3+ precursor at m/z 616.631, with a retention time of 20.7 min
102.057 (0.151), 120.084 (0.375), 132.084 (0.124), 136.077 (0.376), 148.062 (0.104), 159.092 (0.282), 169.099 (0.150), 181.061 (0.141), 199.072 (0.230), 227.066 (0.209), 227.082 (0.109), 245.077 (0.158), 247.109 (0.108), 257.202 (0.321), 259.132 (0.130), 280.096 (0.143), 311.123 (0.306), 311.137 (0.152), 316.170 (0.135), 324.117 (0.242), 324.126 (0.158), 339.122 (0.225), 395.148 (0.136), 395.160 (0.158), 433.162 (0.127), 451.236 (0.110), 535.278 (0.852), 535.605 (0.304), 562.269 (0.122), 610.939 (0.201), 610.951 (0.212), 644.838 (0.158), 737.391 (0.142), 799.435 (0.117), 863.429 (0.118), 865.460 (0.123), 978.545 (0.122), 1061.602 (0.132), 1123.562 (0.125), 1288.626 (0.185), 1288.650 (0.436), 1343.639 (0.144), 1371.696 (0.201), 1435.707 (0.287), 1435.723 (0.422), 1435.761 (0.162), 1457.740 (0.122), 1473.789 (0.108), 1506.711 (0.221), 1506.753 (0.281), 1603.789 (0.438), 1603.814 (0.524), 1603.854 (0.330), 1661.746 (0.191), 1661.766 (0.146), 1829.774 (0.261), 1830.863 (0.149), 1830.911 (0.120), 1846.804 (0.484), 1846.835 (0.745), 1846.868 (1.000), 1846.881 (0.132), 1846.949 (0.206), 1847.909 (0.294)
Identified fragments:
535.278,y13^3
1603.814,y13
1288.650,y10
1435.723,y11
136.077,immonium Y
311.123,y2
1506.753,y12
324.117,b3-18
610.951,precursor-17^3
227.066,b2-18
395.160,b4-18
245.077,b2
644.838,y10^2
737.391,y6
1061.602,y9-64
978.545,y8
148.062,y1
Best match: EDPAFYM[+15.9949]LKGKLQYE (confident)
Formula: C85H126N18O26S
Monoisotopic mass: 1846.8811 Da
Explained intensity: 32%
Backbone bonds with an ion: 8 of 14
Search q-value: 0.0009
Source protein: Interleukin-21 receptor (IL21R, Q9HBE5)
Location: 143-157
Protein's organism: Homo sapiens
Order taken from the database: E1-D2, Y6-M7, L8-K9, G10-Q13

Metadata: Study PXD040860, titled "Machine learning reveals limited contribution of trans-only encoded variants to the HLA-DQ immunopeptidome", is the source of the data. Sample from Homo sapiens. Sample details: run type: fraction series; strain: IHW09084; material: HLA-homozygous B lymphoblastoid cells; medium: RPMI with 15% fetal bovine serum and sodium pyruvate; extract: HLA-DQ-bound peptides (SPVL3 antibody affinity eluate); fraction: RP-HPLC fraction 23. Peptides analyzed as is, no protease digest. Note that the instrument was TripleTOF 5600.